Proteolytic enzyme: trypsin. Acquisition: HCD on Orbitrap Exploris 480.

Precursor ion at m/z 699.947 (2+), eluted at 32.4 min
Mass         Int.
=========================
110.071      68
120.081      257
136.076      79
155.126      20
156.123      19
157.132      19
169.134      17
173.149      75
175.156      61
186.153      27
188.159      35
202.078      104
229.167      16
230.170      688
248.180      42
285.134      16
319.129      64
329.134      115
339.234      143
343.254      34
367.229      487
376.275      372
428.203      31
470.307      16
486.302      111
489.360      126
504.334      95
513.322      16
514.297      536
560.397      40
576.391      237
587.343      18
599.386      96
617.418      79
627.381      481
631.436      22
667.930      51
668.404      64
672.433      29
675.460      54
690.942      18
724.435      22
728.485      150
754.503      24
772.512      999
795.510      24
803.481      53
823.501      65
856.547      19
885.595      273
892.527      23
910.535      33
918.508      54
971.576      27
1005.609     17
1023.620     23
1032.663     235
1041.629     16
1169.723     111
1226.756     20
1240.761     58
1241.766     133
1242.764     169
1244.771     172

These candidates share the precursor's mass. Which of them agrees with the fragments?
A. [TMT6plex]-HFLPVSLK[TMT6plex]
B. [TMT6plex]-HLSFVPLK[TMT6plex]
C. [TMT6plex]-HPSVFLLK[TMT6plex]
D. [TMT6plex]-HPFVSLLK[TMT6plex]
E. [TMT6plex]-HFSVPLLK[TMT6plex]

The answer is [TMT6plex]-HFLPVSLK[TMT6plex], option A. Matched b and y ions per candidate: 14 for A, 6 for B, 6 for C, 6 for D and 8 for E.

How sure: 99%
Peak annotations:
  376.275 y1
  489.360 y2
  576.391 y3
  675.460 y4
  772.512 y5
  885.595 y6
  1032.663 y7
  367.229 b1
  514.297 b2
  627.381 b3
  724.435 b4
  823.501 b5
  910.535 b6
  1023.620 b7
  754.503 y5-H2O
  892.527 b6-H2O
  1005.609 b7-H2O
  339.234 a1
  486.302 a2
  599.386 a3
  795.510 a5
  690.942 parent-H2O^2
  110.071 imm. H
  120.081 imm. F
  230.170 intact tag